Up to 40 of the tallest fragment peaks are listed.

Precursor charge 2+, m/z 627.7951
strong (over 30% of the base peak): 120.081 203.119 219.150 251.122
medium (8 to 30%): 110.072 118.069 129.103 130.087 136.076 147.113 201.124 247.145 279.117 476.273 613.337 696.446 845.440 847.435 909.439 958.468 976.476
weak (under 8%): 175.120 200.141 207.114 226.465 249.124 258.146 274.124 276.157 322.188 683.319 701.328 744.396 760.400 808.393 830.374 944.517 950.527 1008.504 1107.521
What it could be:
  FMESFHSLEK (firm, 99%)
Modifications: none
Chemical formula: C57H83N13O17S
Error: +0.5 ppm
Matched intensity: 57%
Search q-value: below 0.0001
Measured neutral mass: 1253.576 Da
Residues the ladder does not order: S7-L8
What each peak is: 110.07 H immonium, 120.08 F immonium, 129.10 y1-18, 130.09 y1-17, 147.11 y1, 201.12 int(SL), 251.12 a2, 258.15 y2-18, 276.16 y2, 279.12 b2, 476.27 y4, 613.34 y5, 760.40 y6, 847.44 y7, 958.47 y8-18, 976.48 y8, 1107.52 y9

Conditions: The enzyme used for digestion was trypsin. Peptide fragmentation: HCD.